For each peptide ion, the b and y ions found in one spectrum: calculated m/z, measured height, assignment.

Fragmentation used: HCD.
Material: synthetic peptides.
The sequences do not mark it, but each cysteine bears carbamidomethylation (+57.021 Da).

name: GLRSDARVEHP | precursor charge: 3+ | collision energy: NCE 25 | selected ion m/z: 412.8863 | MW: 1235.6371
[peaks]
116.071;485 [y1]
171.113;7 [b2]
253.130;10 [y2]
327.214;11 [b3]
354.693;716 [y6²⁺]
378.709;18 [b7²⁺]
382.172;5 [y3]
414.246;9 [b4]
428.243;18 [b8²⁺]
455.723;6 [y8²⁺]
481.241;15 [y4]
492.765;406 [b9²⁺]
529.273;589 [b5]
561.294;999 [b10²⁺]
984.522;7 [b9]

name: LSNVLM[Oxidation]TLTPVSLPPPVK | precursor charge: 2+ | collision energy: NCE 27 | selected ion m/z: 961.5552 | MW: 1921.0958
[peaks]
147.113;96 [y1]
315.166;283 [b3]
343.234;104 [y3]
414.235;378 [b4]
440.287;166 [y4]
527.319;187 [b5]
537.340;999 [y5]
674.354;154 [b6]
933.577;621 [y9]
989.534;175 [b9]
1034.625;475 [y10]
1147.708;145 [y11]
1248.756;239 [y12]
1395.792;296 [y13]
1508.876;151 [y14]

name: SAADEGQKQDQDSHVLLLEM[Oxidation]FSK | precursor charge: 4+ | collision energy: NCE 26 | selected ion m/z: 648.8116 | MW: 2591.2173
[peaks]
147.113;31 [y1]
159.076;294 [b2]
230.114;62 [b3]
234.145;26 [y2]
345.140;23 [b4]
474.183;23 [b5]
528.249;26 [y4]
645.328;24 [y16³⁺]
657.291;59 [y5]
660.355;56 [y11²⁺]
707.021;79 [y18³⁺]
717.869;21 [y12²⁺]
749.314;20 [b14²⁺]
750.035;98 [y19³⁺]
770.375;50 [y6]
781.898;26 [y13²⁺]
788.378;216 [y20³⁺]
812.057;999 [y21³⁺]
835.736;100 [y22³⁺]
839.411;32 [y14²⁺]
855.390;23 [b16²⁺]
883.459;55 [y7]
903.441;27 [y15²⁺]
967.488;17 [y16²⁺]
996.543;62 [y8]

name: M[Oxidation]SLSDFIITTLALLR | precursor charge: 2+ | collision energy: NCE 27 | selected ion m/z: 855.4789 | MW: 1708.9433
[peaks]
175.119;82 [y1]
235.075;421 [b2]
288.203;71 [y2]
348.159;415 [b3]
401.287;96 [y3]
435.191;63 [b4]
472.324;147 [y4]
550.218;155 [b5]
686.456;171 [y6]
697.286;123 [b6]
787.504;631 [y7]
810.370;97 [b7]
900.588;999 [y8]
923.454;55 [b8]
1013.672;552 [y9]
1024.502;14 [b9]
1160.740;374 [y10]
1275.767;344 [y11]
1362.799;711 [y12]
1475.883;142 [y13]
1562.915;46 [y14]

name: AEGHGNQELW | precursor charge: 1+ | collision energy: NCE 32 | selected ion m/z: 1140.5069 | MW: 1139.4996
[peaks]
395.167;362 [b4]
452.189;305 [b5]
566.232;559 [b6]
694.290;557 [b7]
823.333;999 [b8]
883.406;130 [y7]
936.417;680 [b9]
940.427;241 [y8]

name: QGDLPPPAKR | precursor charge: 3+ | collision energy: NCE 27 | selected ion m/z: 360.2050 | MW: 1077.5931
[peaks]
175.119;116 [y1]
186.087;10 [b2]
236.156;81 [y4²⁺]
284.682;548 [y5²⁺]
301.114;57 [b3]
303.214;21 [y2]
333.208;872 [y6²⁺]
374.251;88 [y3]
389.750;17 [y7²⁺]
414.198;143 [b4]
447.264;4 [y8²⁺]
471.304;999 [y4]
475.775;8 [y9²⁺]
511.251;46 [b5]
568.357;497 [y5]
665.409;106 [y6]